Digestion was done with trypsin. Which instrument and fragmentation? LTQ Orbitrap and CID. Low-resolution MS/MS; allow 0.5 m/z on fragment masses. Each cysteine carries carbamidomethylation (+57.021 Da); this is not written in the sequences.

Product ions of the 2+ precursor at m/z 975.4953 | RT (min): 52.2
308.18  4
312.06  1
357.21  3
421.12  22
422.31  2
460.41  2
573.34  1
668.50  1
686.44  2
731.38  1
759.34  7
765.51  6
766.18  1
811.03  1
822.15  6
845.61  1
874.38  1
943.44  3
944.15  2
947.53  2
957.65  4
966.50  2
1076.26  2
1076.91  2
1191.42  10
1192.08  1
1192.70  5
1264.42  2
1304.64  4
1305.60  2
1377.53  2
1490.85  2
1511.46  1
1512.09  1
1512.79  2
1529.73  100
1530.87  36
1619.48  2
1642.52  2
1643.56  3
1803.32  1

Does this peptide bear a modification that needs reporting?
Yes. The peptide carries the following: oxidation on M1.

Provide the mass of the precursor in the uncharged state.
That works out to 1948.976 Da: (m/z − 1.00728) × 2.

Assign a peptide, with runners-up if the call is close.
M[Oxidation]CIPQIDENFLLEALK
How sure: near certain

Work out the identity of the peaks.
y4 460.41
y5 573.34
y6 686.44
y10 1191.42
y11 1304.64
y13 1529.73
y13 2+ 765.51
y14 2+ 822.15
b2 308.18
b3 421.12
b6 759.34
b7 874.38
b11 1377.53
parent-H2O 2+ 966.50
b3 isotope 422.31
y11 isotope 1305.60
y13 isotope 1530.87

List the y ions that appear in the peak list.
y4, y5, y6, y10, y11, y13 and y14.

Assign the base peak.
m/z: 1529.73 | Ion: y13 | Description: the last 13 residues (PQIDENFLLEALK), charge 1+

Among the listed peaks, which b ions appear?
b2, b3, b6, b7 and b11.

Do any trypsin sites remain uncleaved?
Missed sites: 0.